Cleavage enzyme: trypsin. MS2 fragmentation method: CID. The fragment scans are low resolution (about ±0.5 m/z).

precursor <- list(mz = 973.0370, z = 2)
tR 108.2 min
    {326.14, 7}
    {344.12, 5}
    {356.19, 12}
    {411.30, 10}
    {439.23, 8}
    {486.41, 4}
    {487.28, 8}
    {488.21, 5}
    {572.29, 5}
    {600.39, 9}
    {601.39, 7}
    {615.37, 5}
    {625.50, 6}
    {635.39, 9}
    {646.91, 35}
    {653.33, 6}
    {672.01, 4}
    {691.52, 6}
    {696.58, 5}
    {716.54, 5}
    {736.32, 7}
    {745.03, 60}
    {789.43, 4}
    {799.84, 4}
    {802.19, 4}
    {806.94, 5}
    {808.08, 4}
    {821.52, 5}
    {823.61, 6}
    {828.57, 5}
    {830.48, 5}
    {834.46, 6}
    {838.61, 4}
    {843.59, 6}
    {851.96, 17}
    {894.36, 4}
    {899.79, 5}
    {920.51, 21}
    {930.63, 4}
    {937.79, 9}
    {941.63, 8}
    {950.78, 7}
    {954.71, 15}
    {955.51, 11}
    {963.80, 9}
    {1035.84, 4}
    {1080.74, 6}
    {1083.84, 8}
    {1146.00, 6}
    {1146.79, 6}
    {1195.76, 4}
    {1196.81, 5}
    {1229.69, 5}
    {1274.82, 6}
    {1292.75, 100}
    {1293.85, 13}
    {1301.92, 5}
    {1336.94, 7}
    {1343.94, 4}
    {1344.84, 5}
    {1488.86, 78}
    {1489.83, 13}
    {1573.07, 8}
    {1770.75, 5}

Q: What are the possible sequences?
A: IETLPVPDINHDEVLIK (confidence 0.99)

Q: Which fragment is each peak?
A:
mz,ion
716.54,y(6)
1080.74,y(9)
1195.76,y(10)
1292.75,y(11)
646.91,y(11)++
696.58,y(12)++
1488.86,y(13)
745.03,y(13)++
851.96,y(15)++
344.12,b(3)
653.33,b(6)
1229.69,b(11)
1344.84,b(12)
1573.07,b(14)
356.19,y(3)-NH3
1274.82,y(11)-H2O
326.14,b(3)-H2O
439.23,b(4)-H2O
635.39,b(6)-H2O
625.50,a(6)
963.80,prec-H2O++
1293.85,y(11) 13C
1489.83,y(13) 13C

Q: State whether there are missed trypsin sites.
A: Zero.